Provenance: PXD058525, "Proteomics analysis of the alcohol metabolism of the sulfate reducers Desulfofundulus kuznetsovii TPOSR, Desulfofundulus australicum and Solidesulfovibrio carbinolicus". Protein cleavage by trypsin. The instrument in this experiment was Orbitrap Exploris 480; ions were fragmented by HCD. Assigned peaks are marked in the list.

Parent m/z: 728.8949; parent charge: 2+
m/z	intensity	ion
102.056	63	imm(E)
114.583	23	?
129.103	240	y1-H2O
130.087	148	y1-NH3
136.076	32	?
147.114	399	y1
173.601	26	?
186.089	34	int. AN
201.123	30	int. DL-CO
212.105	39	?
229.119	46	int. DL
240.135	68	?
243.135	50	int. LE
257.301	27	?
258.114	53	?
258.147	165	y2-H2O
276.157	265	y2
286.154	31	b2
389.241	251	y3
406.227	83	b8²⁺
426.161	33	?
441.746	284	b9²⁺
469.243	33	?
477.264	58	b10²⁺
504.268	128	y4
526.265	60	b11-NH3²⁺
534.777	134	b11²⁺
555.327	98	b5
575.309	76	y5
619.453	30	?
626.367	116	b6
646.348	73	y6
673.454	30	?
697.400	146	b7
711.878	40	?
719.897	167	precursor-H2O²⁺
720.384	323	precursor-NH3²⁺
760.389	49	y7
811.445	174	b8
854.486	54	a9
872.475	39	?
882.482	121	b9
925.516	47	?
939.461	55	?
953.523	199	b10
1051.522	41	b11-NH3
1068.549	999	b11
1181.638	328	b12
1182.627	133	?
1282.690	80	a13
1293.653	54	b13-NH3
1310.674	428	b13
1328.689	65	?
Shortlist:
1. REGVLAANAADLEK [99%]
Mods: none
Calculated monoisotopic mass: 1455.7682 Da
Mass error: +4.9 ppm
Cleavages seen: 10 of 13
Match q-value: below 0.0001
Protein match: Gamma-glutamyl phosphate reductase (proA, A0A4P6HM51)
Location: 44-57
Neutral mass: 1455.775 Da